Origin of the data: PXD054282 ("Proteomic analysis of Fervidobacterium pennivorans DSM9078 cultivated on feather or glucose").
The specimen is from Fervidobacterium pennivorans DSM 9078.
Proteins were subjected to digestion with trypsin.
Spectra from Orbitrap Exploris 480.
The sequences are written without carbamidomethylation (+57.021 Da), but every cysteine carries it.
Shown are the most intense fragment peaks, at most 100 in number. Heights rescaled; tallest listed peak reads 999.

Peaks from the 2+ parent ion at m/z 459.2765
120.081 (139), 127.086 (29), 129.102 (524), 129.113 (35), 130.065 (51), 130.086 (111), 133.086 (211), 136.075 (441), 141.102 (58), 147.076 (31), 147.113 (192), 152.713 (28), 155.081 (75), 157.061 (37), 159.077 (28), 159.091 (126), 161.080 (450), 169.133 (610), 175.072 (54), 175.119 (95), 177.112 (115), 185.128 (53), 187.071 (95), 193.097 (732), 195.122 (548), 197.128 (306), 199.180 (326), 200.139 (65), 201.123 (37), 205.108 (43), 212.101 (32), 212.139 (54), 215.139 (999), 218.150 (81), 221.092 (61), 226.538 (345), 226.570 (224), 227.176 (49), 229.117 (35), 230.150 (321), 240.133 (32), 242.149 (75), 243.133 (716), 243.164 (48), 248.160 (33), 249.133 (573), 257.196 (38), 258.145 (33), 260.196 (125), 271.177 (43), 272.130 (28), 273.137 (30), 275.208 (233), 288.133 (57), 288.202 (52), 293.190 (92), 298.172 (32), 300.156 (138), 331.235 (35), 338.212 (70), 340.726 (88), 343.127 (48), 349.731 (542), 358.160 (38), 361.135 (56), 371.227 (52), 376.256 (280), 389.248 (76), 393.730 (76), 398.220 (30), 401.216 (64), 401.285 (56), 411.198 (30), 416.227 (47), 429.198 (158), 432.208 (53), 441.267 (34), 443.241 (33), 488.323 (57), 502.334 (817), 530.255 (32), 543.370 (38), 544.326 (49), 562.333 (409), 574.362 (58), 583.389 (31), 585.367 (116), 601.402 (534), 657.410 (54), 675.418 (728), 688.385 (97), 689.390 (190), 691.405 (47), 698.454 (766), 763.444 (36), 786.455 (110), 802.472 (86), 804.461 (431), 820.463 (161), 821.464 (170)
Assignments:
- 147.113: y1
- 275.208: y2
- 376.256: y3
- 562.333: y4
- 675.418: y5
- 338.212: y5^2
- 804.461: y6
- 243.133: b2
- 129.102: y1-18
- 130.086: y1-17
- 257.196: y2-18
- 544.326: y4-18
- 657.410: y5-18
- 786.455: y6-18
- 393.730: y6-18^2
- 215.139: a2
- 398.220: int(WTK-18)
- 401.216: int(IWT)
- 416.227: int(WTK)
- 159.091: imm. W
Peptide candidates:
1. LEIWTKK: almost certain, 99%
Modified residues: none | Monoisotopic mass: 916.5382 Da | Explained intensity: 31% | Backbone bonds with an ion: 6 of 6 | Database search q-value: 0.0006 | Source protein: DNA-directed RNA polymerase subunit alpha (rpoA, H9UD69) | Species: Fervidobacterium pennivorans | Observed mass: 916.538 Da | Residues the ladder does not order: none